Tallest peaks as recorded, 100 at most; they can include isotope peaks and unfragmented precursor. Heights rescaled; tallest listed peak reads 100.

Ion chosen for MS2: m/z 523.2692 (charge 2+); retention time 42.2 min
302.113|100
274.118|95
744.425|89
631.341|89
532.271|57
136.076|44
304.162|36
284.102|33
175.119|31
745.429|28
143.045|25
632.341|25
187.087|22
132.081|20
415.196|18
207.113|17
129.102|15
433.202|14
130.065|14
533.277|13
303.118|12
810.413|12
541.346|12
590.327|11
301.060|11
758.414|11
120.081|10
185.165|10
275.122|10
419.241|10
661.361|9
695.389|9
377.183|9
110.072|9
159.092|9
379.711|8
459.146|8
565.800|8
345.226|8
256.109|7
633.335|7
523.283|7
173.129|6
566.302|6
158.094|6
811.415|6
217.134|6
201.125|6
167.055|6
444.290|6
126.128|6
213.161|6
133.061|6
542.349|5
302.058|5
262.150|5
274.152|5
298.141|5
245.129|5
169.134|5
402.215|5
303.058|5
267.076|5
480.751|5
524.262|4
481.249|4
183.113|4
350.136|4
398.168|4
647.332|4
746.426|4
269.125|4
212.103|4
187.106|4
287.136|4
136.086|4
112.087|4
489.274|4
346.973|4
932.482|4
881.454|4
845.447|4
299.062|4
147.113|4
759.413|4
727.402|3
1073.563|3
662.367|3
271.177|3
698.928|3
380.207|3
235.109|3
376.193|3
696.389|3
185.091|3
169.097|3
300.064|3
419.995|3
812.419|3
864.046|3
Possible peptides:
1. DWLVVEER [secure, 99%]
PTMs: none
Calculated mass: 1044.5240 Da
Precursor mass error: -0.2 ppm
Intensity explained: 56%
Precursor neutral mass: 1044.524 Da
Order not shown by the fragments: D1-W2
Assigned peaks: 302.113 is b2, 274.118 is a2, 744.425 is y6, 631.341 is y5, 532.271 is y4, 304.162 is y2, 284.102 is b2-H2O, 175.119 is y1, 745.429 is y6 iso1, 632.341 is y5 iso1, 415.196 is b3, 433.202 is y3, 533.277 is y4 iso1, 303.118 is b2 iso1, 185.165 is internal-LV-CO, 275.122 is a2 iso1, 159.092 is imm(W), 158.094 is y1-NH3, 213.161 is internal-LV, 746.426 is y6 iso2, 287.136 is y2-NH3, 112.087 is imm(R-NH3), 727.402 is y6-NH3

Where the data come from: For digestion, trypsin was used. Instrument: Q Exactive (fragmentation by HCD).